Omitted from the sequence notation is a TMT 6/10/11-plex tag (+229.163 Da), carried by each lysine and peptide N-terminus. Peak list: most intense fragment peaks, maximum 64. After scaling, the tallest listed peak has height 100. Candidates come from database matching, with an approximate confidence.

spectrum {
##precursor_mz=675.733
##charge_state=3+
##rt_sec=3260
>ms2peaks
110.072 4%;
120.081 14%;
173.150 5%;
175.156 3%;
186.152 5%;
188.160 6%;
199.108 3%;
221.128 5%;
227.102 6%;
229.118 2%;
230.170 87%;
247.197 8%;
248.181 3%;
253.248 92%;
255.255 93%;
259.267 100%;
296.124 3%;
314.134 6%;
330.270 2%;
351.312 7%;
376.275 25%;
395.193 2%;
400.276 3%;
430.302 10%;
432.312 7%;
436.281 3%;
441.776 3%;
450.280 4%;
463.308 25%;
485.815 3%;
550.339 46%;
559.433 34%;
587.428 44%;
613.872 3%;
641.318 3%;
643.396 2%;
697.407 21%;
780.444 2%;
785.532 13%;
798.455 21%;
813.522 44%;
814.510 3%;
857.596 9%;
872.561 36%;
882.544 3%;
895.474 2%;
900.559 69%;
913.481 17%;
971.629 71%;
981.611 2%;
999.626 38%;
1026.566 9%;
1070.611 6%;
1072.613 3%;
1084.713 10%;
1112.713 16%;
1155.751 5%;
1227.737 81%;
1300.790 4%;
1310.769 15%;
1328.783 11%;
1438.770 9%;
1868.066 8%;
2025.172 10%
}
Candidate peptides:
  KPESVLN(deam)TFSSK (confidence 0.99)
Intensity explained: 67%
Bond coverage: 10 of 11
From protein: p54 protein (p54, O49927)
Protein's organism: Pisum sativum
Peak assignments: 120.08 (immonium F) | 199.11 (int PE-CO) | 227.10 (int PE) | 229.12 (int LN(deam)) | 230.17 (cleaved tag) | 296.12 (int PES-H2O) | 314.13 (int PES) | 376.28 (y1) | 441.78 (b4-H2O^2+) | 463.31 (y2) | 550.34 (y3) | 559.43 (a1) | 587.43 (b1) | 641.32 (int PESVLN(deam)) | 697.41 (y4) | 780.44 (y5-H2O) | 785.53 (a3) | 798.46 (y5) | 813.52 (b3) | 872.56 (a4) | 882.54 (b4-H2O) | 895.47 (y6-H2O) | 900.56 (b4) | 913.48 (y6) | 971.63 (a5) | 981.61 (b5-H2O) | 999.63 (b5) | 1026.57 (y7) | 1084.71 (a6) | 1112.71 (b6) | 1227.74 (b7) | 1300.79 (a8) | 1310.77 (b8-H2O) | 1328.78 (b8) | 1438.77 (y11) | 2025.17 (precursor)

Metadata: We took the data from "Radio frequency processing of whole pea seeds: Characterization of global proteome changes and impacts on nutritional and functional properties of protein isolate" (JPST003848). The biological material was derived from Lathyrus oleraceus subsp. oleraceus. Sample details: material: seed protein isolate. Proteolysis: trypsin. Analysis was carried out on Q Exactive.